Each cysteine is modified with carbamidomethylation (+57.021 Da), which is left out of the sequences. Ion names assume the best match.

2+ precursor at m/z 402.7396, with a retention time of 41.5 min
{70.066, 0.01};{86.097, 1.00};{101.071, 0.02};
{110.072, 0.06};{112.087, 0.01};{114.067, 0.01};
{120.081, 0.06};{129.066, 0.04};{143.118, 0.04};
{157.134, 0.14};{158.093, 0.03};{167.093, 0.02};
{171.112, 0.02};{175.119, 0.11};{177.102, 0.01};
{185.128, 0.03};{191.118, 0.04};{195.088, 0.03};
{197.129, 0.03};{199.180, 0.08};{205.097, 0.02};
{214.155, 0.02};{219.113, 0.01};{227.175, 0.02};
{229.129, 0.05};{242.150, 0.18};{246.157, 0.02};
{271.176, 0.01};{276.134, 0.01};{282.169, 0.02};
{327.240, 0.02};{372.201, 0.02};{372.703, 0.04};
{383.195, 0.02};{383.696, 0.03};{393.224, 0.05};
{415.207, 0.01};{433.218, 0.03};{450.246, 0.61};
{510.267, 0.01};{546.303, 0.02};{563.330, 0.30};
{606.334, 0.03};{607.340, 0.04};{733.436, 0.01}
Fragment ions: 175.119 [y1], 246.157 [y2], 393.224 [y3], 450.246 [y4], 563.330 [y5], 282.169 [y5²⁺], 733.436 [y7], 129.066 [b2], 242.150 [b3], 158.093 [y1-NH3], 229.129 [y2-NH3], 433.218 [y4-NH3], 546.303 [y5-NH3], 101.071 [a2], 214.155 [a3], 143.118 [GL-CO internal], 171.112 [GL internal], 177.102 [GF-CO internal], 191.118 [FA-CO internal], 199.180 [LI-CO internal], 205.097 [GF internal], 219.113 [FA internal], 227.175 [LI internal], 276.134 [GFA internal], 86.097 [imm(L/I)], 112.087 [imm(R-NH3)], 120.081 [imm(F)]
Candidates:
1. AGLIGFAR (confidence 99%)
Chemical formula: C37H61N11O9
Mass error: -0.9 ppm
Explained intensity: 83%
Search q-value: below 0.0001
Protein: 3-oxoacyl-[acyl-carrier-protein] reductase (fabG, Q0RH73)
Location: 149-156
Order not shown by the fragments: none

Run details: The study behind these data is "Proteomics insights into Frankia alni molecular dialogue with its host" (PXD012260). Organism of origin: Frankia alni ACN14a. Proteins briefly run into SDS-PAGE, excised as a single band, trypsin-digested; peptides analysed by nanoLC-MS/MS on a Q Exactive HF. The protein sample was treated with trypsin for digestion.